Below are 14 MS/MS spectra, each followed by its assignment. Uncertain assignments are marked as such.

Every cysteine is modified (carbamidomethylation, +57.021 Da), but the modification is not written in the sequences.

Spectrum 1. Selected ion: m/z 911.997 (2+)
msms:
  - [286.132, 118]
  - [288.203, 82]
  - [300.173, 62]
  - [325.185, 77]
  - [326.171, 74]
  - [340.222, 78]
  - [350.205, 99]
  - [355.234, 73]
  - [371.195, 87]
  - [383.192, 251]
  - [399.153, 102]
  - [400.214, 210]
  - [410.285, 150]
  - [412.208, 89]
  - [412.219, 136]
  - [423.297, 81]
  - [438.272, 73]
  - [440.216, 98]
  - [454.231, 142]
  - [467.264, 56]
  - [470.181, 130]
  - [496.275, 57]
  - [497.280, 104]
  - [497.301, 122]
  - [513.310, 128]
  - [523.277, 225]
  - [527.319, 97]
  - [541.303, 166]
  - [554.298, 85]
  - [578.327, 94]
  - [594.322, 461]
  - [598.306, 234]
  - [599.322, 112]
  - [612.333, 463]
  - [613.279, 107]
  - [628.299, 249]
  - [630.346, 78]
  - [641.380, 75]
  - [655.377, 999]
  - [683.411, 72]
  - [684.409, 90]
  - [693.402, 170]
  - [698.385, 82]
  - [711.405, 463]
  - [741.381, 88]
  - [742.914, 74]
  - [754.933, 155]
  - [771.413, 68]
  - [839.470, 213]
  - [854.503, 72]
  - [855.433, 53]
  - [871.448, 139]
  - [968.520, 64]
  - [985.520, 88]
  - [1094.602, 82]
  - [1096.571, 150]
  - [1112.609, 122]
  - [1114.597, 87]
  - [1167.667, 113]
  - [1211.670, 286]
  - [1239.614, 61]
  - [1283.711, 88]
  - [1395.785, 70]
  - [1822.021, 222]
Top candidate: AGEGLLAVQITDPEGKPK
Confidence: strong
Chemical formula: C80H135N21O27
Source protein: Filamin-A (FLNA, P21333)
Species: Homo sapiens
Order not fixed by the main ion series: A1-G4, T11-D12, P13-K18
Annotation:
mz,ion
355.234,y3-NH3
399.153,int(DPEG)
412.219,int(PEGK)
523.277,b6-H2O
541.303,b6
594.322,b7-H2O
612.333,b7
655.377,y6
683.411,a8
693.402,b8-H2O
698.385,y13 2+
711.405,b8
754.933,y14 2+
839.470,b9
871.448,y8
1094.602,y10-H2O
1112.609,y10
1211.670,y11
1395.785,y13

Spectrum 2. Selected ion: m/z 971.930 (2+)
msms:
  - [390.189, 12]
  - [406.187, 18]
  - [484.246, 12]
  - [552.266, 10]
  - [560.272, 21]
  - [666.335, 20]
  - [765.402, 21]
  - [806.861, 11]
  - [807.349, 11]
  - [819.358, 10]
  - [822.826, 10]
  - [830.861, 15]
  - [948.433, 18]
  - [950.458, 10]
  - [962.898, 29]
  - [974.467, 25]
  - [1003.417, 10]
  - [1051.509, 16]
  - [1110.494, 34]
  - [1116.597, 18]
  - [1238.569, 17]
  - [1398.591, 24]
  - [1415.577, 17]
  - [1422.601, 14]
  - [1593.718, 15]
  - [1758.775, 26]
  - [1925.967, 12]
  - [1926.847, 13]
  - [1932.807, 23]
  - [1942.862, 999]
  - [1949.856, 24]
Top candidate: SPFPVHVSEACNPN(+0.98)ACR
Confidence: very weak
Annotation:
mz,ion
406.187,y3
1051.509,b10
1415.577,y12
1593.718,y14-H2O
1758.775,y15
1942.862,p

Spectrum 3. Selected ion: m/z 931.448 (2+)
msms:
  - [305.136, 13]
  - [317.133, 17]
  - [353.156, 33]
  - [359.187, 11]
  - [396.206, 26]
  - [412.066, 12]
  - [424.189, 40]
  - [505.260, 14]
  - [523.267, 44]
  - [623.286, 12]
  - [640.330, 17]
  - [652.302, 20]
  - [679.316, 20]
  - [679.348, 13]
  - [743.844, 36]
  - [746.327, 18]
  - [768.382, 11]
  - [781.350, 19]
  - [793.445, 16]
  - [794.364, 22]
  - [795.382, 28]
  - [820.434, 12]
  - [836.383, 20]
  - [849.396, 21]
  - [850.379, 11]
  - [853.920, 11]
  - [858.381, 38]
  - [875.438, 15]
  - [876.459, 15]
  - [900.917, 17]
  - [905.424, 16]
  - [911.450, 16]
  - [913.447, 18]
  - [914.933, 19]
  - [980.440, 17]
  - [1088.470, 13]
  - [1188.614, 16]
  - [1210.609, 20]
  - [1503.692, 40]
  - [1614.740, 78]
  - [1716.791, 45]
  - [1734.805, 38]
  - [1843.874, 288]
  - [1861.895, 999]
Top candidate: HSQAVEELAEQLEQTK with a sodium ion in place of a proton (+21.982 Da) (unlocalised)
Confidence: strong
Source protein: Myosin-9 (MYH9, P35579)
Species: Homo sapiens
Annotation:
mz,ion
353.156,b3
359.187,y3-NH3
424.189,b4
505.260,b5-H2O
523.267,b5
640.330,y5
652.302,b6
743.844,b13 2+
768.382,y6
781.350,b7
849.396,b15-H2O 2+
853.920,y15-H2O 2+
858.381,b15 2+
1210.609,y10
1614.740,b14
1861.895,p

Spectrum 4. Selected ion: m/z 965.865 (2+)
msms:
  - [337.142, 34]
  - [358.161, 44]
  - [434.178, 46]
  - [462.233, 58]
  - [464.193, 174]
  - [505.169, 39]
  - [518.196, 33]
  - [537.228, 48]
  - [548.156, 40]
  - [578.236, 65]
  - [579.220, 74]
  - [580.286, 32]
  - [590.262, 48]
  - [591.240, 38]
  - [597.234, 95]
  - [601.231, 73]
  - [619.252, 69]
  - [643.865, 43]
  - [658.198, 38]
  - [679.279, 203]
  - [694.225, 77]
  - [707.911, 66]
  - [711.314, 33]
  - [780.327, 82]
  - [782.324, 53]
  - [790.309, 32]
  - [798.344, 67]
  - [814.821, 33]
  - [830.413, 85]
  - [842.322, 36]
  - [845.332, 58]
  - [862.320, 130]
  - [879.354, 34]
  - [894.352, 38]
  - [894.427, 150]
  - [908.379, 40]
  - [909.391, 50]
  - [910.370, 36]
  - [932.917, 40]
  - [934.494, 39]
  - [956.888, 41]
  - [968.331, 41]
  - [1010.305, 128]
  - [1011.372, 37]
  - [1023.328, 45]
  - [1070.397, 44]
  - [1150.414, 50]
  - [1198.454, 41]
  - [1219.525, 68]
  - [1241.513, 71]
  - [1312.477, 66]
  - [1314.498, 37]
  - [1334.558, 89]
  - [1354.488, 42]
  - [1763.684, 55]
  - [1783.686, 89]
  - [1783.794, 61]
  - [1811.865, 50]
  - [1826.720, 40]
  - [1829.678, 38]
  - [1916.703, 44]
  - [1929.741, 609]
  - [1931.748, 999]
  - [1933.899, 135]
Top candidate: TCQ(+0.98)DINECETTNECR
Confidence: moderate
Other contenders: TCQDIN(+0.98)ECETTNECR [very weak]
These differ only in where the modification sits.
Annotation for the leading candidate:
mz,ion
464.193,y3
578.236,y4
601.231,b5-H2O
679.279,y5
780.327,y6
862.320,b7
909.391,y7
1198.454,y9
1312.477,y10
1829.678,y14

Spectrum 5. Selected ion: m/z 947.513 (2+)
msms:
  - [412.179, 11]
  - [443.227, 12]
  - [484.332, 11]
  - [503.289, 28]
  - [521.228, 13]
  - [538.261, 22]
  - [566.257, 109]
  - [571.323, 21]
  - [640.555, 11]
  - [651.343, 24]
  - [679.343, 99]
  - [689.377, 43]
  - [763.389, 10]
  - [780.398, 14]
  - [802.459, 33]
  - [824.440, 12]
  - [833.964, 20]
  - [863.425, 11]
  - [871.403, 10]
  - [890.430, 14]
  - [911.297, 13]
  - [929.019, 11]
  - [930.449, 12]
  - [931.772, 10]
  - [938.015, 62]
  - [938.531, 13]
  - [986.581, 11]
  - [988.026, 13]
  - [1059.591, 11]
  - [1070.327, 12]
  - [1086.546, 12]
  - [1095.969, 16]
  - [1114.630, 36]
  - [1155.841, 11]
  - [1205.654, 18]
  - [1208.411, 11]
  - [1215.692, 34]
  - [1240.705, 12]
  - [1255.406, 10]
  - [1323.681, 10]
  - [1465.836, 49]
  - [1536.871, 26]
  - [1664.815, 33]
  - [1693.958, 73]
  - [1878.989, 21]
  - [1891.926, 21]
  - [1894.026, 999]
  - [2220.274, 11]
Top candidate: IDEAHITQALIWLSQR
Confidence: very strong
Chemical formula: C85H136N24O25
Source protein: Alpha-2-macroglobulin (A2M, P01023)
Species: Homo sapiens
Order not fixed by the main ion series: I1-E3, A9-L10, L13-R16
Annotation:
mz,ion
503.289,y4
538.261,a5
566.257,b5
679.343,b6
689.377,y5
780.398,b7
802.459,y6
890.430,b8-H2O
986.581,y8
1114.630,y9
1205.654,b11
1215.692,y10
1465.836,y12
1536.871,y13
1894.026,p

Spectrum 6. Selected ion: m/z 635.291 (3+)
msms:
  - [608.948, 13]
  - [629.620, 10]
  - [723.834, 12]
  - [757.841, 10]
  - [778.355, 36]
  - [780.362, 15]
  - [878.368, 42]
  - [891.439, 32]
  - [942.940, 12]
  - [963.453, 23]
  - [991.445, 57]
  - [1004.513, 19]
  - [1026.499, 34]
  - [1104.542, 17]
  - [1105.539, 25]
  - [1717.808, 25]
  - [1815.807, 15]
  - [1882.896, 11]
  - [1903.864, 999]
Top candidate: ADRDQYELLCLDNTR and a sodium ion in place of a proton (+21.982 Da), position not fixed by the fragments
Confidence: weak
Annotation:
mz,ion
629.620,p-NH3 3+
723.834,y11 2+
757.841,b12 2+
878.368,b7
963.453,a8
991.445,b8
1026.499,y8
1104.542,b9
1717.808,y13
1815.807,y14-NH3
1903.864,p

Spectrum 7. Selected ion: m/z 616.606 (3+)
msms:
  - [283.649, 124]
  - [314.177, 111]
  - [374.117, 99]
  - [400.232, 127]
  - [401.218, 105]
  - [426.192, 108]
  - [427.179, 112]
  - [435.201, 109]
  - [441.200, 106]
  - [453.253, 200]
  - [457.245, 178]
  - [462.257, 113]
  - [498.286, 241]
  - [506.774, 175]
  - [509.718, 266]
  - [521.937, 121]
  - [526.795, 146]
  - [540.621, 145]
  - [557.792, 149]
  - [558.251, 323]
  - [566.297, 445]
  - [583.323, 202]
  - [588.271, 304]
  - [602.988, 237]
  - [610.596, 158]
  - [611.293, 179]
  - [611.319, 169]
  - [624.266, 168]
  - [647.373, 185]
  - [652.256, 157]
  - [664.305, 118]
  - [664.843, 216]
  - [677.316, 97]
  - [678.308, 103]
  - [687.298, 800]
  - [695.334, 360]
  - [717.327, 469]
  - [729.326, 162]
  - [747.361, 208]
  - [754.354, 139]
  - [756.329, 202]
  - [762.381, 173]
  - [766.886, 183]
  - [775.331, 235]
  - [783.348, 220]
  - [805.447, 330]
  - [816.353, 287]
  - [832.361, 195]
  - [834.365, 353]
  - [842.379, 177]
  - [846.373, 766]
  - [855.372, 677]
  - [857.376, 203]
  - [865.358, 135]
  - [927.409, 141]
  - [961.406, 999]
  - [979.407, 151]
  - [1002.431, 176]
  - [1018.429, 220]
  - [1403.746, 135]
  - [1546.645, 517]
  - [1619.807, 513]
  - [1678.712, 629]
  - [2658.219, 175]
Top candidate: AKDQ(+0.98)NESLDEEMFYK
Confidence: weak
Other contenders: AKDQN(+0.98)ESLDEEMFYK [weak]
These differ only in where the modification sits.
Source protein: Fermitin family homolog 2 (FERMT2, Q96AC1)
Species: Homo sapiens
Annotation for the leading candidate:
mz,ion
426.192,b4-H2O
427.179,b4-NH3
435.201,b8-H2O 2+
457.245,y3
558.251,b5
610.596,p-H2O 3+
687.298,b6
717.327,y5
756.329,b7-H2O
846.373,y6
961.406,y7
1002.431,b9

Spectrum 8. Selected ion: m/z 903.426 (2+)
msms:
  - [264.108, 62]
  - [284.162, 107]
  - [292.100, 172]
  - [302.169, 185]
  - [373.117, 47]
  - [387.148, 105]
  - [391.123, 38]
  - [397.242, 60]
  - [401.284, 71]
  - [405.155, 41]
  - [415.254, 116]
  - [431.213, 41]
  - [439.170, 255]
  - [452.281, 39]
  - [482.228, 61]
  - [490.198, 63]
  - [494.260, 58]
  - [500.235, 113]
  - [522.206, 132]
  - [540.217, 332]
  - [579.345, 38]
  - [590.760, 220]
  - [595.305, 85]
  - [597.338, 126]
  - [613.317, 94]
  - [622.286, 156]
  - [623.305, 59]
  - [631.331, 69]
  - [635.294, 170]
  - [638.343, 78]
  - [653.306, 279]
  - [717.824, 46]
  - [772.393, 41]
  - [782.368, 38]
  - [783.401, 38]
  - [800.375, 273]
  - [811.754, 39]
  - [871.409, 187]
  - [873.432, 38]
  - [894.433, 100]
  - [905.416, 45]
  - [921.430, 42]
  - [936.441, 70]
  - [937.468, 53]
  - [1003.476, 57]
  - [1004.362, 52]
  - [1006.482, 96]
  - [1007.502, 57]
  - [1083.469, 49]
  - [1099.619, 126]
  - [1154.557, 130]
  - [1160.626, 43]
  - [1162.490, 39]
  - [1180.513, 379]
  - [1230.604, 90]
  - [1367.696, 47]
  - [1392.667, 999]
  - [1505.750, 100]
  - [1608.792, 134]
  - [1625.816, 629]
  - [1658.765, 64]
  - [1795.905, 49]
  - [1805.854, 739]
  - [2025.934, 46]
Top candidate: D(-18.01)GHFTLFAPTNEAFEK
Confidence: strong
Chemical formula: C84H116N20O25
Source protein: Periostin (POSTN, Q15063)
Species: Homo sapiens
Order not fixed by the main ion series: D1-H3, P9-N11, A13-K16
Annotation:
mz,ion
264.108,a3
292.100,b3
439.170,b4
494.260,y4
522.206,b5-H2O
540.217,b5
623.305,y5
635.294,b6-H2O
653.306,b6
782.368,b7-H2O
800.375,b7
871.409,b8
894.433,p-H2O 2+
1006.482,y9
1367.696,y12
1805.854,p

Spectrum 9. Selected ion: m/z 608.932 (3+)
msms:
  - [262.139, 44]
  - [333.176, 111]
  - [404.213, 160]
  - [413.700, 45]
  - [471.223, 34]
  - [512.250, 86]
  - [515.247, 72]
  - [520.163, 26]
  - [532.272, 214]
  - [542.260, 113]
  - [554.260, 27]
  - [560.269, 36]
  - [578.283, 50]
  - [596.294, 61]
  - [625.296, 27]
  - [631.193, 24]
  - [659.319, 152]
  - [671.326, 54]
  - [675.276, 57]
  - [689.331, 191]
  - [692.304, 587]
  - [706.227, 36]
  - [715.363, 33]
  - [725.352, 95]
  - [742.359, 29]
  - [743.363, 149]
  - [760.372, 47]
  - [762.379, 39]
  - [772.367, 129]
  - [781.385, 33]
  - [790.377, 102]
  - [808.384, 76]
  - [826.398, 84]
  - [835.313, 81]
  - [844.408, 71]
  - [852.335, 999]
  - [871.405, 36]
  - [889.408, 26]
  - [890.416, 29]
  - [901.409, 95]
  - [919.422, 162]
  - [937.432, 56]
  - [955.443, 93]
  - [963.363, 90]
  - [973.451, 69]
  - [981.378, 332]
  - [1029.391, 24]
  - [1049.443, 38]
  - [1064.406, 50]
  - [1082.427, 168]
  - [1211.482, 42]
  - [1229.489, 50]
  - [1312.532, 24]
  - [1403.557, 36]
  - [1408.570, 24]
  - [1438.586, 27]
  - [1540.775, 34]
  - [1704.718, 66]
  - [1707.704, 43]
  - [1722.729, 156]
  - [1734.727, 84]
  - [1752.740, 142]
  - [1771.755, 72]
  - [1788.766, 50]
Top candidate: YK(+162.05)AAFTECCQAADK
Confidence: strong
Chemical formula: C76H117N19O29S2
Source protein: Albumin (ALB, P02768)
Species: Homo sapiens
Order not fixed by the main ion series: Y1-A4, D13-K14
Annotation:
mz,ion
262.139,y2
333.176,y3
404.213,y4
413.700,b6-H2O 2+
515.247,y5-NH3
520.163,int(CCQA)
532.272,y5
578.283,b4-H2O
596.294,b4
675.276,y6-NH3
692.304,y6
715.363,a5
725.352,b5-H2O
743.363,b5
826.398,b6-H2O
835.313,y7-NH3
844.408,b6
852.335,y7
955.443,b7-H2O
963.363,y8-H2O
973.451,b7
981.378,y8
1064.406,y9-H2O
1082.427,y9
1211.482,y10-H2O
1229.489,y10
1403.557,b10-H2O

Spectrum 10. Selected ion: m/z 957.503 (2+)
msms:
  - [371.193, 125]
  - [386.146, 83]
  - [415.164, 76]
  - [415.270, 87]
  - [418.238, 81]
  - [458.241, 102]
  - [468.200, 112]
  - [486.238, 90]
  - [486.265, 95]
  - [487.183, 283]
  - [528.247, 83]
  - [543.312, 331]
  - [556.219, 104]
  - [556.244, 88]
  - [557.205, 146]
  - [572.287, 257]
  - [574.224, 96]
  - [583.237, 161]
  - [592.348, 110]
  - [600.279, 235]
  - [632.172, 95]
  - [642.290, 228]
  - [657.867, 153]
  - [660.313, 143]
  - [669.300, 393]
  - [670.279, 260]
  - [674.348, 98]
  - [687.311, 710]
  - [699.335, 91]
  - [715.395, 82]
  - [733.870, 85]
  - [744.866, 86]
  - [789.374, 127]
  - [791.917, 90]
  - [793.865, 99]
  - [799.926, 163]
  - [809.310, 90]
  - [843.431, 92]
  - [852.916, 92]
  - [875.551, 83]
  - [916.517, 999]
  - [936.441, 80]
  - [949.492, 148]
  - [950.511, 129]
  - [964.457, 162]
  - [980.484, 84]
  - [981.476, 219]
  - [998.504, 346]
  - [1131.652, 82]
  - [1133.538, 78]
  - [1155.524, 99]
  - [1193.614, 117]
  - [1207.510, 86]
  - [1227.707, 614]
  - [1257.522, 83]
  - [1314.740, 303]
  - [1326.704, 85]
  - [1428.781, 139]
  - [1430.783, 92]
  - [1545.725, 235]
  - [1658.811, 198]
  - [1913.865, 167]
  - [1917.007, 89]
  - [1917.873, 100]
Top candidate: IN(+0.98)AWNSPTLPIYEPGLK
Confidence: strong
Chemical formula: C90H136N20O26
Source protein: UDP-glucose 6-dehydrogenase (UGDH, O60701)
Species: Homo sapiens
Order not fixed by the main ion series: I1-W4, P7-L9, P10-Y12, E13-K17
Annotation:
mz,ion
458.241,a4
486.238,b4
543.312,y5
572.287,a5
600.279,b5
657.867,y12 2+
669.300,b6-H2O
670.279,b6-NH3
687.311,b6
916.517,y8
980.484,b9-H2O
981.476,b9-NH3
998.504,b9
1227.707,y11
1314.740,y12
1428.781,y13

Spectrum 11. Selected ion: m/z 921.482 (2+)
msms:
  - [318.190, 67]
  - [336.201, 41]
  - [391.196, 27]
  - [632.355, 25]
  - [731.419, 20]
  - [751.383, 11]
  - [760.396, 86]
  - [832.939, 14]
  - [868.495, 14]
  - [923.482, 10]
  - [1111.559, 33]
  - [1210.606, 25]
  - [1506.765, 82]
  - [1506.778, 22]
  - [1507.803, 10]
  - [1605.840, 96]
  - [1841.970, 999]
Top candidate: HVVPAQVHVN(+0.98)GGALASER
Confidence: strong
Chemical formula: C79H128N26O25
Source protein: Tensin-1 (TNS1, Q9HBL0)
Species: Homo sapiens
Order not fixed by the main ion series: H1-V2, P4-Q6, V9-N10, G11-A15, S16-R18
Annotation:
mz,ion
318.190,b3-H2O
336.201,b3
391.196,y3
632.355,b6
731.419,b7
760.396,y8
868.495,b8
1111.559,y11
1210.606,y12
1506.765,y15
1605.840,y16
1841.970,p

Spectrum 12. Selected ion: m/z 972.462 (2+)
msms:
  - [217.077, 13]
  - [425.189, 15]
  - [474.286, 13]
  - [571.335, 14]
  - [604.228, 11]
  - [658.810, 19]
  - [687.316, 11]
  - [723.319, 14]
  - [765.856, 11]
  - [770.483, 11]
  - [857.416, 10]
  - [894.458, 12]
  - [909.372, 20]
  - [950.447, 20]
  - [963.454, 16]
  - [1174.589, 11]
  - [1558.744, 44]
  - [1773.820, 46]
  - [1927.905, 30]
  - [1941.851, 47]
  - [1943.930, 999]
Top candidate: AVSELAGHQTSAESWGTGR
Confidence: weak
Annotation:
mz,ion
658.810,y12 2+
687.316,y13 2+
950.447,y9
963.454,p-H2O 2+
1773.820,y17
1943.930,p

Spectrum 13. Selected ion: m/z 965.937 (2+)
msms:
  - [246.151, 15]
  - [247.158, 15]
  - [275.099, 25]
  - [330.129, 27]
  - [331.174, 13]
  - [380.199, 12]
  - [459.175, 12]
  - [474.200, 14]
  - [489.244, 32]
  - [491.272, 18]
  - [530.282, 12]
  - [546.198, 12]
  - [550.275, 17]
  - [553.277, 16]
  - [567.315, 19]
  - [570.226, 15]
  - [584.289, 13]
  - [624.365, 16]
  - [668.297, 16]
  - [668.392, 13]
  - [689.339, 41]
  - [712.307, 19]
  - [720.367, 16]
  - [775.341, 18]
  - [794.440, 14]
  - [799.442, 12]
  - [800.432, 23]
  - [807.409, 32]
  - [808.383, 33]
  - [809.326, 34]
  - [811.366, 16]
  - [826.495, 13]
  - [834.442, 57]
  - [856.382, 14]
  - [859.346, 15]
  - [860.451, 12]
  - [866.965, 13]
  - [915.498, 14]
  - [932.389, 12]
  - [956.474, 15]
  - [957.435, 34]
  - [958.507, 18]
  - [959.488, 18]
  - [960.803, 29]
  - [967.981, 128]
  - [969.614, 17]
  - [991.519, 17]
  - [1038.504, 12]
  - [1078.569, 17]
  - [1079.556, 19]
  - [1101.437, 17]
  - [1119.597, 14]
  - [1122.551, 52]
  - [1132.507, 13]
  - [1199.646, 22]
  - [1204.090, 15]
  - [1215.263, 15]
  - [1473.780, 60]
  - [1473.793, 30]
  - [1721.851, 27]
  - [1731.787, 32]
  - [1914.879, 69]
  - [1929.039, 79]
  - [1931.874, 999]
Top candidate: AEDGSVIDYELIDQDAR and a sodium ion in place of a proton (+21.982 Da), position not fixed by the fragments
Confidence: very weak
Annotation:
mz,ion
489.244,y4
809.326,b8
957.435,p-NH3 2+
959.488,y8
1101.437,b10
1122.551,y9

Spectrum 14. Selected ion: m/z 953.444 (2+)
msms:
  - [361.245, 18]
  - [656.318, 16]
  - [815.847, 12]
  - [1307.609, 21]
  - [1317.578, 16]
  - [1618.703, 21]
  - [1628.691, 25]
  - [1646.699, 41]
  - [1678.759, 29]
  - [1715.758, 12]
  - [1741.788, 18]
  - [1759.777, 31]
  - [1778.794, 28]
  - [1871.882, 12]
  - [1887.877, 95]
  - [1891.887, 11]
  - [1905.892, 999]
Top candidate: LNFSHGTHEYHAETIK + a sodium ion in place of a proton (+21.982 Da) (site open)
Confidence: weak
Annotation:
mz,ion
361.245,y3
656.318,b6
1307.609,y11
1618.703,a14
1628.691,b14-H2O
1646.699,b14
1678.759,y14
1741.788,b15-H2O
1759.777,b15
1905.892,p

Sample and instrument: Material from Homo sapiens was analysed. Digestion of the proteins employed trypsin. Analysis was carried out on timsTOF Pro. These are deconvoluted peaks, so an ion of higher charge, the precursor included, can appear at its 1+ m/z.